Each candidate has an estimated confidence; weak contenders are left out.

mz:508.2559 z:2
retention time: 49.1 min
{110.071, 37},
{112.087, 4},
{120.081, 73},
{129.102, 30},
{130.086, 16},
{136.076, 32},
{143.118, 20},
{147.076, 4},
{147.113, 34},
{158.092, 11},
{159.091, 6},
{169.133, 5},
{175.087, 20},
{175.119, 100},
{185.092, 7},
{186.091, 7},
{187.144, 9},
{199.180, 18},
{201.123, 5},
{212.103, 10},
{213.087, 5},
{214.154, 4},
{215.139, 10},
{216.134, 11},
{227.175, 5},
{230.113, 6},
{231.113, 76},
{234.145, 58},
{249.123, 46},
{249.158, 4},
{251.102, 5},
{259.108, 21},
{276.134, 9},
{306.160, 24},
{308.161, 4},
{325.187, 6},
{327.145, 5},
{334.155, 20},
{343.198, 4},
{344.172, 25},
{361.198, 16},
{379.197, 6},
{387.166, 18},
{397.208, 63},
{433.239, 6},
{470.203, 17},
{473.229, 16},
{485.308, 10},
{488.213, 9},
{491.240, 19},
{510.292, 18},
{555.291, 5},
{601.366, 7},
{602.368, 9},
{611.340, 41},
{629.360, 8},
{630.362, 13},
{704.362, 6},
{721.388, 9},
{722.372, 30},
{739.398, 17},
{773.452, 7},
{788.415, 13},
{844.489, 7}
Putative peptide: EFQTIYSK
Probability correct: 99%
Mass error: -4.9 ppm
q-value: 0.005
From protein: Recoverin (RCVRN, P21457)
Protein positions: 48-55
Protein's organism: Bos taurus
Observed mass: 1014.497 Da
Residues the ladder does not order: E1-F2
Explained peaks:
m/z 120.081: immonium F
m/z 129.102: y1-H2O+
m/z 130.086: y1-NH3+
m/z 136.076: immonium Y
m/z 147.113: y1+
m/z 187.144: internal TI-CO
m/z 212.103: internal QT-H2O
m/z 215.139: internal TI
m/z 216.134: y2-H2O+
m/z 230.113: internal QT
m/z 234.145: y2+
m/z 249.123: a2+
m/z 251.102: internal YS
m/z 259.108: b2-H2O+
m/z 276.134: internal FQ
m/z 325.187: internal QTI-H2O
m/z 343.198: internal QTI
m/z 361.198: y6-H2O++
m/z 379.197: y3-H2O+
m/z 387.166: b3-H2O+
m/z 397.208: y3+
m/z 488.213: b4-H2O+
m/z 510.292: y4+
m/z 611.340: y5+
m/z 721.388: y6-H2O+
m/z 722.372: y6-NH3+
m/z 739.398: y6+

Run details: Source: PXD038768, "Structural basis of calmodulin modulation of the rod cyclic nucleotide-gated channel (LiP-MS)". Species of origin: Bos taurus. The sample: material: rod outer segment membranes. Peptides were produced with trypsin as the protease. Tandem mass spectra were obtained on Orbitrap Exploris 480 by means of HCD fragmentation.